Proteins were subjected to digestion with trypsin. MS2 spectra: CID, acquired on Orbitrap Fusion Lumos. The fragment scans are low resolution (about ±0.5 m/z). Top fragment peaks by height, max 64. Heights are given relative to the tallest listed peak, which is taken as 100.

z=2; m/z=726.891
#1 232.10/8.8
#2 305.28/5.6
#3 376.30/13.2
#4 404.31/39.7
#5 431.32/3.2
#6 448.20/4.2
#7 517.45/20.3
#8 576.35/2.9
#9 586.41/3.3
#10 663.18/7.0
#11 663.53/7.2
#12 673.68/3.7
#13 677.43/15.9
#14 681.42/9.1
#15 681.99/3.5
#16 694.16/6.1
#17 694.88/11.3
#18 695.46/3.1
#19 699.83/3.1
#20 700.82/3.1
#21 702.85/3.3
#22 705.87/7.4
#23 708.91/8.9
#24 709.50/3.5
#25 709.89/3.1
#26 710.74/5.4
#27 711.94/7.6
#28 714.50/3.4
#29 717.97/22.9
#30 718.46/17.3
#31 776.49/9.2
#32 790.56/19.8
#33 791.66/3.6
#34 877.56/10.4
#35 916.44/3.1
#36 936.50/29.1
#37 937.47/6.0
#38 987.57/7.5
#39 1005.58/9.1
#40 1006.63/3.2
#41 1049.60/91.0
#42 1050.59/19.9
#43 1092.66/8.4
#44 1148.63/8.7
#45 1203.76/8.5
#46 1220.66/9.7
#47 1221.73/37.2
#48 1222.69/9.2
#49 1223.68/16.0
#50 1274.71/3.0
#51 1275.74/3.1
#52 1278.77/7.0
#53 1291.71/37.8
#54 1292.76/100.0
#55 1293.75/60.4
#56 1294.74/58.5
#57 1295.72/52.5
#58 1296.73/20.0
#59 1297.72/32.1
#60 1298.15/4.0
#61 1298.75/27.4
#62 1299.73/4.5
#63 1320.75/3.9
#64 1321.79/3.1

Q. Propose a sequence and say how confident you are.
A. [TMTpro]-VLC[Carbamidomethyl]LSQSEGR (0.99)

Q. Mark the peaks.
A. {"232.10": "y2", "448.20": "y4", "576.35": "y5", "776.49": "y7", "936.50": "y8", "1049.60": "y9", "404.31": "b1", "517.45": "b2", "677.43": "b3", "790.56": "b4", "877.56": "b5", "1005.58": "b6", "1092.66": "b7", "1221.73": "b8", "1278.77": "b9", "431.32": "y4-NH3", "987.57": "b6-H2O", "1203.76": "b8-H2O", "376.30": "a1", "717.97": "p-H2O++", "791.66": "b4 M+1", "937.47": "y8 M+1", "1006.63": "b6 M+1", "1050.59": "y9 M+1", "1222.69": "b8 M+1"}

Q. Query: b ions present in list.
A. b1, b2, b3, b4, b5, b6, b7, b8 and b9.

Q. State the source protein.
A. Protein RRP5 homolog (PDCD11, Q14690), residues 692 to 701.

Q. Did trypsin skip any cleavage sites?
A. It has none.